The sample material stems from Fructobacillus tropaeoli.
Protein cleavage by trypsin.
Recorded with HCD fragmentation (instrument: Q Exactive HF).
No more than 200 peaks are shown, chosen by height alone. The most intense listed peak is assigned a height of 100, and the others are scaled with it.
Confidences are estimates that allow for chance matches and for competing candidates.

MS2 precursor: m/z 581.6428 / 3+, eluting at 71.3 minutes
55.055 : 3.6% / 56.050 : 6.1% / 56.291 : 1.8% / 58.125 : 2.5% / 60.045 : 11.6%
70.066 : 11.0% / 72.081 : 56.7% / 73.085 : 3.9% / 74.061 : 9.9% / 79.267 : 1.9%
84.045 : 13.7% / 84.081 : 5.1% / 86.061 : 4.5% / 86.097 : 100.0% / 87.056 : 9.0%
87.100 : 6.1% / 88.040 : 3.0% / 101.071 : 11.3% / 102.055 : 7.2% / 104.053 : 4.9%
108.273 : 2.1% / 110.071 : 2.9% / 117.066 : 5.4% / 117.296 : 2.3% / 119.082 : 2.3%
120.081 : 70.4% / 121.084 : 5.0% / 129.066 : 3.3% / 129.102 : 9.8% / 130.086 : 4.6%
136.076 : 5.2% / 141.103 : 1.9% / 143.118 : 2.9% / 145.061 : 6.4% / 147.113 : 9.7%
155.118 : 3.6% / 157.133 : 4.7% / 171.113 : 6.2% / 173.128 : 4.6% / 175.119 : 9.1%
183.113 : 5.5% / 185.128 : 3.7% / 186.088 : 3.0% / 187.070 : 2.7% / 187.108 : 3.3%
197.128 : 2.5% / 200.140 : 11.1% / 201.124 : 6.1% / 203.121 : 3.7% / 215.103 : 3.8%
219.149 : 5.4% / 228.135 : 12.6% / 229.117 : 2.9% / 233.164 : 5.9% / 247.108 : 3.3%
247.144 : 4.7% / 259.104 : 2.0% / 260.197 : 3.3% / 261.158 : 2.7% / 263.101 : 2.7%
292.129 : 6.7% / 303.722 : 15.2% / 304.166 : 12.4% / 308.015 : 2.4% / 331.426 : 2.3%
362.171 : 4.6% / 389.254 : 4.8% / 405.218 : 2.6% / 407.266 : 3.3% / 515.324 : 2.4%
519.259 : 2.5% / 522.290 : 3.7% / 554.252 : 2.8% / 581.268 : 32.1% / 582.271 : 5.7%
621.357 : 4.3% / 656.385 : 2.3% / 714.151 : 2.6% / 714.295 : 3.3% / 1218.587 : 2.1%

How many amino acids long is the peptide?
Its length is 15 residues.

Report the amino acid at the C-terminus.
It is lysine (K).

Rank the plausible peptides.
SGFININTQFVDFLK
Confidence: 99%

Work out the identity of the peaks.
147.113 -> y1, 74.061 -> y1++, 260.197 -> y2, 407.266 -> y3, 522.290 -> y4, 621.357 -> y5, 145.061 -> b2, 292.129 -> b3, 405.218 -> b4, 519.259 -> b5, 129.102 -> y1-H2O, 130.086 -> y1-NH3, 389.254 -> y3-H2O, 60.045 -> a1, 117.066 -> a2, 187.108 -> int(VD-CO), 200.140 -> int(IN-CO), 215.103 -> int(VD), 219.149 -> int(FV-CO), 228.135 -> int(IN), 233.164 -> int(FI-CO), 247.144 -> int(FV), 261.158 -> int(FI), 263.101 -> int(DF), 362.171 -> int(FVD), 72.081 -> imm(V), 84.045 -> imm(Q-NH3), 84.081 -> imm(K-NH3), 86.097 -> imm(L/I), 87.056 -> imm(N), 88.040 -> imm(D), 101.071 -> imm(Q), 120.081 -> imm(F), 73.085 -> imm(V) M+1, 87.100 -> imm(L/I) M+1, 121.084 -> imm(F) M+1

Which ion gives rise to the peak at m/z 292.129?
The annotation at m/z 292.129 is b3, which stands for the first 3 residues (SGF), charge 1+.